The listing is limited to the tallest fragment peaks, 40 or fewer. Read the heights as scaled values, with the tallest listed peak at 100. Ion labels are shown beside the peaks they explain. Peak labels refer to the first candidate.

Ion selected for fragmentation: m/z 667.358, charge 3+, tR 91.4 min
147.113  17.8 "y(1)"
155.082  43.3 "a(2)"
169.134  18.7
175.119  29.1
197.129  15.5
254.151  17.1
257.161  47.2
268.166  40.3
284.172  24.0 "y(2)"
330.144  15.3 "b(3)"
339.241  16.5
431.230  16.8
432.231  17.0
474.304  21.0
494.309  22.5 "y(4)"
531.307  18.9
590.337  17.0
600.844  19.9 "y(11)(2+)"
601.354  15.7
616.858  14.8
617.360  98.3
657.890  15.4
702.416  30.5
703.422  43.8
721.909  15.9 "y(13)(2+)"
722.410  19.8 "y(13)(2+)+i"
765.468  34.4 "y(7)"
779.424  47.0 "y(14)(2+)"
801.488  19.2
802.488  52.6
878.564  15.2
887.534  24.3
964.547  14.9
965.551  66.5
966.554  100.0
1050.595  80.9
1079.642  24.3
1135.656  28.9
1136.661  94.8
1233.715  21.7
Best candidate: (pyro)-QAFLDELGQHISLAPIHK
Confidence: probable, 90%
Share of listed intensity explained: 20%
Bond coverage: 8 of 17
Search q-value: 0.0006
Species: Homo sapiens

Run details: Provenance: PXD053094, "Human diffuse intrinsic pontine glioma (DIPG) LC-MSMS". Biological source: Homo sapiens. The sample: material: anti-Flag immunoprecipitate from whole-cell lysate; extract: Flag affinity pull-down, SDS-PAGE gel bands. The proteins had been digested by trypsin. The spectra come from Q Exactive HF, and fragmentation was by HCD.